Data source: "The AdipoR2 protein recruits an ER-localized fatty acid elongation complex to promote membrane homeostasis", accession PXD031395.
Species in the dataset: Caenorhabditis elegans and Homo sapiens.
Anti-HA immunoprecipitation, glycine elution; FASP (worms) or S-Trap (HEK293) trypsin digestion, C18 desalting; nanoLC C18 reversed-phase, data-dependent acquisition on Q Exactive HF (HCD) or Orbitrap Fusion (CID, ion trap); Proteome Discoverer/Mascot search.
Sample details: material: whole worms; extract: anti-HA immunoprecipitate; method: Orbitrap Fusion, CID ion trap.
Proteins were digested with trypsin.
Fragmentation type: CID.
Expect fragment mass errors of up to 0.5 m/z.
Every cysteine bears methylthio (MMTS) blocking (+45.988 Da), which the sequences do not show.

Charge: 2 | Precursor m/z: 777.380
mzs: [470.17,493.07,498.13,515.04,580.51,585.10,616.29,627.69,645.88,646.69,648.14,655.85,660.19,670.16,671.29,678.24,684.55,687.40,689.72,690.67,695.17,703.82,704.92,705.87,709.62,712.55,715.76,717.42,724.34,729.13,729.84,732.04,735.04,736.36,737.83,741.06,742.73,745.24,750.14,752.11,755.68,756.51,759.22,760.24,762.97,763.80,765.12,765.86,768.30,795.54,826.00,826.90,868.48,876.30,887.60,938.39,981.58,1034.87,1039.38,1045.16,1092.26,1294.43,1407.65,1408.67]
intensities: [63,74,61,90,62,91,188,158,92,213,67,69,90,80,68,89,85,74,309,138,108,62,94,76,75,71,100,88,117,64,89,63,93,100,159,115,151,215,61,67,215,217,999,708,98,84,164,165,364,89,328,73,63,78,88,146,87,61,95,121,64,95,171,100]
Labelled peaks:
y5	616.29
y7 +M[Oxidation]I	876.30
y8 +Y	1039.38
b5	515.04
b6 +Y	678.24
b8 +M[Oxidation]I	938.39
b11 +KVE	1294.43
b12 +L	1407.65
y4-H2O	470.17
b5-NH3	498.13
b6-H2O	660.19
p-H2O(2+)	768.30
b12 13C	1408.67
Sequences that fit:
1. DVDNAYM[Oxidation]IKVELQ (confidence 0.99)
Chemical formula: C67H108N16O24S
Calculated monoisotopic mass: 1552.7443 Da
Bonds covered: 5 of 12
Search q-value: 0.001
Neutral mass: 1552.745 Da
Peptide ends: one end was not made by the enzyme